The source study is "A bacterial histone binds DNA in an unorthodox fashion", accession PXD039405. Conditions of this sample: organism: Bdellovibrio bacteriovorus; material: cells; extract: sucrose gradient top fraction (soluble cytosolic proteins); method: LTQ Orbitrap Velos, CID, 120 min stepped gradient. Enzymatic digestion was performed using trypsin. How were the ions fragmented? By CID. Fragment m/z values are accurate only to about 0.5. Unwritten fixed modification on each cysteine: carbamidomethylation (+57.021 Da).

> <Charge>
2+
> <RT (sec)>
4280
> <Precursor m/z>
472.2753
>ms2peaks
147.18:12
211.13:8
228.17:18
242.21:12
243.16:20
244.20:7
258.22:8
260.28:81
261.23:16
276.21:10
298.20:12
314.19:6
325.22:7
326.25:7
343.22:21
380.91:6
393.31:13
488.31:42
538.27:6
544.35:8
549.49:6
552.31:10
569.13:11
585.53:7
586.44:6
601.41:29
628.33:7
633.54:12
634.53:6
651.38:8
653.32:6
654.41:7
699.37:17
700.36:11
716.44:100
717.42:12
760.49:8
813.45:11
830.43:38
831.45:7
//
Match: LNDLIVEK
Reliability: high
Modifications: none; Chemical formula: C42H74N10O14; Calculated monoisotopic mass: 942.5386 Da; Error: -2.7 ppm; Cleavages seen: 6 of 7; Protein's organism: Bdellovibrio bacteriovorus; Neutral mass: 942.536 Da; Residues the ladder does not order: I5-V6
Ions assigned:
y1 147.18
b2-NH3 211.13
b2 228.17
y2-H2O 258.22
y2 276.21
b3-H2O 325.22
b3 343.22
y4 488.31
b5-NH3 552.31
y5 601.41
b6-NH3 651.38
y6-NH3 699.37
y6 716.44
y6 13C 717.42
y7-NH3 813.45
y7 830.43
y7 13C 831.45